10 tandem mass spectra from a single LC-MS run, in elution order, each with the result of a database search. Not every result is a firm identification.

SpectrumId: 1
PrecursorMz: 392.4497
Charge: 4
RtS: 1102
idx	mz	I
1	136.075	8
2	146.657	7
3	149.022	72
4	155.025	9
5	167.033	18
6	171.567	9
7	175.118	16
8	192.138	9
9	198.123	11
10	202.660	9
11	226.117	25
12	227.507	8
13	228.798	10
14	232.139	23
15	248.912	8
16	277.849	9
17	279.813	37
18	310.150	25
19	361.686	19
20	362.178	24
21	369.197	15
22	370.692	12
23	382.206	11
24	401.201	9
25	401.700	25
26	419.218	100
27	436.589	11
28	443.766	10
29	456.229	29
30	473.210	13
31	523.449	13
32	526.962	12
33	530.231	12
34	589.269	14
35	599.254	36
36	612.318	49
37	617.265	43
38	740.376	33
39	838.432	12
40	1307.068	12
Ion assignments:
175.12  y1 +R
232.14  y2 +G
369.20  y3 +H
456.23  y4 +S
612.32  y5 +K(fo)
740.38  y6 +Q
370.69  y6²⁺
419.22  y7²⁺ +P
279.81  y7³⁺
310.15  b3 +TAH
473.21  b4 +Y
530.23  b5 +G
617.27  b6 +S
361.69  y6-H2O²⁺
362.18  y6-NH3²⁺
599.25  b6-H2O
589.27  a6
198.12  int. PQ-CO
226.12  int. PQ
382.21  int. PQK(fo)
136.08  immonium Y
Ranking:
#1 TAHYGSLPQK(fo)SHGR - fairly confident
Mass error: -0.1 ppm
Organism: Homo sapiens

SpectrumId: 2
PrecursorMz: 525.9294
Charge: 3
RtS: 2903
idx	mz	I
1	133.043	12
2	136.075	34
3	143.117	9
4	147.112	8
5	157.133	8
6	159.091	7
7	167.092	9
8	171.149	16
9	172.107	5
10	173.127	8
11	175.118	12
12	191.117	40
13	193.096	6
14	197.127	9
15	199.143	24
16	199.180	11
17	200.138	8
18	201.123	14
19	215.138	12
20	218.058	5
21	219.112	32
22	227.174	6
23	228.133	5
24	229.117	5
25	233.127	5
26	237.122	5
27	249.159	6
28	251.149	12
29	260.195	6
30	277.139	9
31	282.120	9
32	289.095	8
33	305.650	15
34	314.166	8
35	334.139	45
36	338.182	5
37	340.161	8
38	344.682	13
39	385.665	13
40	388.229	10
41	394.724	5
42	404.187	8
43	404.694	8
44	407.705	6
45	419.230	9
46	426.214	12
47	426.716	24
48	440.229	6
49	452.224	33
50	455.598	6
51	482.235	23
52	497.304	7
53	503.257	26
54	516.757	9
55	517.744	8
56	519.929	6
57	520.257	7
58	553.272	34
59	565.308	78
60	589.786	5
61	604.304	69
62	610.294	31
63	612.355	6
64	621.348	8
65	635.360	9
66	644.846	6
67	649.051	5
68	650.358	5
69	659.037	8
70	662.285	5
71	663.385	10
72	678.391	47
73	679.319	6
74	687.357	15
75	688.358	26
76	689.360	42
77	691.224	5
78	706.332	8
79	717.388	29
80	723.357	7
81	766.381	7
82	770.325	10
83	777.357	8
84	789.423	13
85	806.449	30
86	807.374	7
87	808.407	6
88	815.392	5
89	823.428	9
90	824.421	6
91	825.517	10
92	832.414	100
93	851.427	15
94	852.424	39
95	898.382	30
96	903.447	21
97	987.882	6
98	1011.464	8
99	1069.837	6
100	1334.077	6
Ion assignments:
175.12  y1 +R
338.18  y2 +Y
452.22  y3 +N
565.31  y4 +I
678.39  y5 +I
806.45  y6 +Q
282.12  b2 +H(cam)S
482.24  b4 +SL
553.27  b5 +A
277.14  b5²⁺
610.29  b6 +G
305.65  b6²⁺
770.33  b7 +C(cam)
385.67  b7²⁺
898.38  b8 +Q
1011.46  b9 +I
789.42  y6-NH3
167.09  a1
519.93  parent-H2O³⁺
520.26  parent-NH3³⁺
289.10  int. AGC(cam)
133.04  immonium C(cam)
136.08  immonium Y
Ranking:
#1 H(cam)SSLAGC(cam)QIINYR - leaning
#2 (cam)-HSSLAGC(cam)QIINYR - doubtful

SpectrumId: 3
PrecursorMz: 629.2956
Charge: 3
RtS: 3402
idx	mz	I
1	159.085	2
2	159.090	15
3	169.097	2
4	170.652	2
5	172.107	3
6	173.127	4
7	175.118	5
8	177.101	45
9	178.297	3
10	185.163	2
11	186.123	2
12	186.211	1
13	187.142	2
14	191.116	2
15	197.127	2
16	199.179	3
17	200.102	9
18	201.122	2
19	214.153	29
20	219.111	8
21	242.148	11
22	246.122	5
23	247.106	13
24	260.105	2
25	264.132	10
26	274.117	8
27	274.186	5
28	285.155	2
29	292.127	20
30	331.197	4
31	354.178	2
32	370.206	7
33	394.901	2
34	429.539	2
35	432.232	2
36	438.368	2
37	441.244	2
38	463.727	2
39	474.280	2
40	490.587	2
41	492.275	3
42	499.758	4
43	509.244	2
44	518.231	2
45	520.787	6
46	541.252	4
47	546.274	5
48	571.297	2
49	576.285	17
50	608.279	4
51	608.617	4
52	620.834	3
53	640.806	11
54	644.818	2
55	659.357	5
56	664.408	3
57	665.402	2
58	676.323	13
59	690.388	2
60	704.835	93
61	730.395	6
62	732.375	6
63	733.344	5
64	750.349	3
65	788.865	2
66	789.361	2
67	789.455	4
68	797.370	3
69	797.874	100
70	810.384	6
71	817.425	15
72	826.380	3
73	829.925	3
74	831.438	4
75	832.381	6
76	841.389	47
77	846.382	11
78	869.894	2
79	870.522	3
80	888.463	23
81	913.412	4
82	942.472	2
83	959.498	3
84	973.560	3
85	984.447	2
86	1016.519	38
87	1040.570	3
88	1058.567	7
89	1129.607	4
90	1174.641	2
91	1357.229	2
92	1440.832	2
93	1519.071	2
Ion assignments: no assignments
Ranking: no confident match

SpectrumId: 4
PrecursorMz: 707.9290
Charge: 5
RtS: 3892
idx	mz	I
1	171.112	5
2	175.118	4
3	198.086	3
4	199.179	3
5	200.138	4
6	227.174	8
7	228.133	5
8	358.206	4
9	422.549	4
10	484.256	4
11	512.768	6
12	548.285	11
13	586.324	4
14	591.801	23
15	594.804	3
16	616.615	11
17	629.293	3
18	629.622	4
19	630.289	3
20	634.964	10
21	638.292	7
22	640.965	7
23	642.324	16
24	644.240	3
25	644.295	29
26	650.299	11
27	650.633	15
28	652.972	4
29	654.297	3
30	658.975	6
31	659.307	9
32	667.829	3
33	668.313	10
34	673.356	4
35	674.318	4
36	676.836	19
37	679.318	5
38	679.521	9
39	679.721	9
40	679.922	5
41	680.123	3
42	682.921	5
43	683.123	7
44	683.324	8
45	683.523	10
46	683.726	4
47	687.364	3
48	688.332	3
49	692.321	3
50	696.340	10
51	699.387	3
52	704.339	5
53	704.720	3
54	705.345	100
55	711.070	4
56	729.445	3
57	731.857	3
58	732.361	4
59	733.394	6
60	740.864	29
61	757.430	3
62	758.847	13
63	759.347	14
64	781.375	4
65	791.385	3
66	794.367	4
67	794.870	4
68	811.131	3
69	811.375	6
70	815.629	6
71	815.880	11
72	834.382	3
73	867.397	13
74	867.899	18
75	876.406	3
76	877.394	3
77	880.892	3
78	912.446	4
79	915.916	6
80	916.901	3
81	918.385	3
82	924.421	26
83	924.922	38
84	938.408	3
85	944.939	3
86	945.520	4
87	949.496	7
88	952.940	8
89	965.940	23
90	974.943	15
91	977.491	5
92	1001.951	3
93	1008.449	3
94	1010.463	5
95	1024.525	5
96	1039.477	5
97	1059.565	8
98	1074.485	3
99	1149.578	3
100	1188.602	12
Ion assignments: no assignments
Ranking: no peptide assigned

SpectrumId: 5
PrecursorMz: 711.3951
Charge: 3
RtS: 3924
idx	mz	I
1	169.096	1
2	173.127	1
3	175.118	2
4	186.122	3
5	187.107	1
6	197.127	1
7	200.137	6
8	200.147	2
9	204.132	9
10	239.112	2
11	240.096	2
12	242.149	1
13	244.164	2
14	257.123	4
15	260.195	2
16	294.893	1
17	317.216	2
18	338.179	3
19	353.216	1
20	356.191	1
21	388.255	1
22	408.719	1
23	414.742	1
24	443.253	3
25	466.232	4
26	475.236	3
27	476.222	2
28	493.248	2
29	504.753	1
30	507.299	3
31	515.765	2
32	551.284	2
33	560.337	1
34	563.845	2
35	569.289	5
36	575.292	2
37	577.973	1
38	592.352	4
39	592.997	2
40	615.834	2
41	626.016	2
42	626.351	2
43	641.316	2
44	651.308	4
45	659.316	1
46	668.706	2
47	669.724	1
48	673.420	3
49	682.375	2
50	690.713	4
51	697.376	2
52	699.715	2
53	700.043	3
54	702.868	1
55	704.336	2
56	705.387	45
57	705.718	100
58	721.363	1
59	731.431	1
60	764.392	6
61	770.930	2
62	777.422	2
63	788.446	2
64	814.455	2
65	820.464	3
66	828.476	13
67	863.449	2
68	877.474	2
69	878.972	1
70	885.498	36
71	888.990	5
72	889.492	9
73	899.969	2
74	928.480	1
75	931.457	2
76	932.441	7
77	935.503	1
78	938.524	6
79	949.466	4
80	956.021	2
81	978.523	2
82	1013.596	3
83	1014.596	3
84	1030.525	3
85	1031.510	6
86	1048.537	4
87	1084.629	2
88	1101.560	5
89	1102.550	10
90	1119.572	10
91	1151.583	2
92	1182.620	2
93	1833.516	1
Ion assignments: no assignments
Ranking: none found

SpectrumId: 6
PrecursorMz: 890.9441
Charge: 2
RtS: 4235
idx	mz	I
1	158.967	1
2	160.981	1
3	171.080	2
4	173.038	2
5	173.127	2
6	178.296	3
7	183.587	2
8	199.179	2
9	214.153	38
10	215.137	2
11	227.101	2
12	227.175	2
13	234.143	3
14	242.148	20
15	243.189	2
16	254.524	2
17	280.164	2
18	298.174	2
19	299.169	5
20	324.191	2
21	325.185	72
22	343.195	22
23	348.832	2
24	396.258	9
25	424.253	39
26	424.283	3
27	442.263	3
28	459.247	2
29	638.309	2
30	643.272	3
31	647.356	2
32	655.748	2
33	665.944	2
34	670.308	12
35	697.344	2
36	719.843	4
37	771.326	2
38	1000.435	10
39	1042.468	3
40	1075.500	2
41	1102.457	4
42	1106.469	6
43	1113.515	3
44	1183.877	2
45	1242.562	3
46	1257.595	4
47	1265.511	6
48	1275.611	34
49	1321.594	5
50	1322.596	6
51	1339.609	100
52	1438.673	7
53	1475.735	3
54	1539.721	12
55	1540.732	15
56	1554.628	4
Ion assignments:
234.14  y2 +SK
643.27  y5 +M(ox)FD
771.33  y6 +Q
1000.44  y8 +TQ
1113.52  y9 +L
1242.56  y10 +E
1339.61  y11 +P
670.31  y11²⁺
1438.67  y12 +V
719.84  y12²⁺
1539.72  y13 +T
242.15  b2 +(cam)-AL
343.20  b3 +T
442.26  b4 +V
1275.61  y11-CH4SO
1321.59  y11-H2O
638.31  y11-CH4SO²⁺
1475.74  y13-CH4SO
325.19  b3-H2O
424.25  b4-H2O
214.15  a2
215.14  int. LT
227.10  int. PE
280.16  int. TVP-H2O
298.17  int. TVP
697.34  int. PELTQQ
1322.60  y11-H2O iso1
1540.73  y13 iso1
Ranking:
#1 (cam)-ALTVPELTQQM(ox)FDSK - leaning

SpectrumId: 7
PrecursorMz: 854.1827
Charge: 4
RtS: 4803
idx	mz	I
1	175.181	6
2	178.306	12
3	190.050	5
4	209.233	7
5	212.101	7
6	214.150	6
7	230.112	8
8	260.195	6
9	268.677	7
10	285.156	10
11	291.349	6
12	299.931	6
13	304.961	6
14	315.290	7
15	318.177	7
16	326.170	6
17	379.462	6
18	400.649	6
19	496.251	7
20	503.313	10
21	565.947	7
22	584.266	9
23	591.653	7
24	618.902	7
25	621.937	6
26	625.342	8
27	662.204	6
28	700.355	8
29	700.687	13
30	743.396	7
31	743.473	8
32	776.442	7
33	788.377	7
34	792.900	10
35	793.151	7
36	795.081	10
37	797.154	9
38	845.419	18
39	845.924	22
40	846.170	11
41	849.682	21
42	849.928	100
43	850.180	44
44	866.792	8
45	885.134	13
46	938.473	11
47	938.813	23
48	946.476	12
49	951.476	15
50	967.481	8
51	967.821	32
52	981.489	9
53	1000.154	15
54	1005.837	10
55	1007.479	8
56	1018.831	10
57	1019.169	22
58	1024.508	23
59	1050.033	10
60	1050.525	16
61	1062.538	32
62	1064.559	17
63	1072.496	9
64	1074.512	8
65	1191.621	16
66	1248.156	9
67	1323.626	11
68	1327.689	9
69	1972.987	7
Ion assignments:
260.20  y2 +LK
503.31  y5 +GSV
951.48  y9
1064.56  y10 +L
625.34  y11²⁺ +K(cam)
981.49  y18²⁺
1050.03  y19²⁺ +H
700.36  y19³⁺
1191.62  y22²⁺ +GLI
1248.16  y23²⁺ +I
885.13  y25³⁺ +GT
938.47  y26³⁺ +C(cam)
967.48  y27³⁺ +S
1024.51  y29³⁺ +GN
230.11  b2 +QT
1019.17  b29³⁺
212.10  b2-H2O
326.17  b3-NH3
496.25  b5-H2O
584.27  b6-NH3
1074.51  b21-NH3²⁺
849.68  parent-H2O⁴⁺
849.93  parent-NH3⁴⁺
285.16  int. IGN
318.18  int. LGF
700.69  y19³⁺ iso1
850.18  parent-NH3⁴⁺ iso1
938.81  y26³⁺ iso1
1050.53  y19²⁺ iso1
Ranking:
#1 QTIGNSC(cam)GTIGLIHAVANNQDK(cam)LGFEDGSVLK - doubtful

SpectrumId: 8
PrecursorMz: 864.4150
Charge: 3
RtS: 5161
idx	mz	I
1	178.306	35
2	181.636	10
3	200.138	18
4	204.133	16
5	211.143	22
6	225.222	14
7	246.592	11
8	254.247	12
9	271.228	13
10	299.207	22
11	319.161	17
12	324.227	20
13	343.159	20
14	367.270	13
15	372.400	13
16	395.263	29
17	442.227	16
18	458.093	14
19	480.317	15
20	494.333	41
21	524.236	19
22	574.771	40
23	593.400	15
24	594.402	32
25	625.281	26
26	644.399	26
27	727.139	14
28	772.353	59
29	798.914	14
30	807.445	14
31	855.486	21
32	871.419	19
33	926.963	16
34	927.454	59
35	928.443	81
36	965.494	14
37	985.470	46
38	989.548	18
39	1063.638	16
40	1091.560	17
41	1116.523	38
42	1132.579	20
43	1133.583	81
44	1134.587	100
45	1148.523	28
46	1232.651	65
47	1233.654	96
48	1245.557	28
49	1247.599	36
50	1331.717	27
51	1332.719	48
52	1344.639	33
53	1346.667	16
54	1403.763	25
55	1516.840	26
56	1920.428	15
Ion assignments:
524.24  y4
625.28  y5 +T
772.35  y6 +F
871.42  y7 +V
928.44  y8 +G
1116.52  y10 +ST
1245.56  y11 +E
1344.64  y12 +V
299.21  b2 +IK(cam)
985.47  b9
1148.52  b10 +Y
574.77  b10²⁺
1247.60  b11 +V
1346.67  b12 +V
965.49  y9-CH4SO
Ranking:
#1 IK(cam)WGDAGAEYVVESTGVFTTM(ox)EK - doubtful
#2 (cam)-IKWGDAGAEYVVESTGVFTTM(ox)EK - doubtful

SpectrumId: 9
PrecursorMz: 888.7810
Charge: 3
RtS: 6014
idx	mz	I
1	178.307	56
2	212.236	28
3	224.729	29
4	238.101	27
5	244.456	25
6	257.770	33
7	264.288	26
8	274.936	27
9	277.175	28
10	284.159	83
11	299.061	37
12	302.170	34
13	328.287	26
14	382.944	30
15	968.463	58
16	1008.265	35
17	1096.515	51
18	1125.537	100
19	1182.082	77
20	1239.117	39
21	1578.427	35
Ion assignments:
1096.52  y9
968.46  y16²⁺
1125.54  y19²⁺ +NSL
1182.08  y20²⁺ +I
302.17  b3 +STL
284.16  b3-H2O
Ranking:
#1 STLINSLFLTDLYSPEYPGPSH(cam)R - doubtful
#2 STLINSLFLTDLYSPE(cam)YPGPSHR - doubtful

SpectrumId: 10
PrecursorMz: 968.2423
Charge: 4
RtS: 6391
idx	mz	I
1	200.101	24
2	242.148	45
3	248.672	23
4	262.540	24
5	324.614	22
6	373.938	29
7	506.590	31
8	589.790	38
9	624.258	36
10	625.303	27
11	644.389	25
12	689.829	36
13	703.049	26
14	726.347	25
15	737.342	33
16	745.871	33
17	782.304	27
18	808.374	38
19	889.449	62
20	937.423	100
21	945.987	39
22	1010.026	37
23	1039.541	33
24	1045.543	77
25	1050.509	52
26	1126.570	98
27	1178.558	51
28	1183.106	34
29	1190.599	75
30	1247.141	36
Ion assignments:
1126.57  y20²⁺
1190.60  y21²⁺ +Q
1247.14  y22²⁺ +I
624.26  b5
737.34  b6 +I
808.37  b7 +A
937.42  b8 +E
1050.51  b9 +L
1178.56  b10 +Q
589.79  b10²⁺
625.30  b11²⁺ +A
745.87  b13²⁺ +QI
200.10  int. QA
242.15  int. LQ
Ranking:
#1 VHEEEIAELQAQIQYAQISVEM(ox)DVTK(cam)PDLSAALK - doubtful
#2 VHEEEIAELQAQIQYAQISVEM(ox)DVTKPD(cam)LSAALK - doubtful
#3 VHEEEIAELQAQIQYAQISVE(cam)M(ox)DVTKPDLSAALK - doubtful
#4 VHEEEIAELQAQIQYAQISVEM(ox)D(cam)VTKPDLSAALK - doubtful

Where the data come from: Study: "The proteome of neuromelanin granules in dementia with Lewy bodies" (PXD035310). The sample was sourced from Homo sapiens. Proteolysis was carried out with trypsin. Data were collected with HCD fragmentation on Orbitrap Fusion Lumos.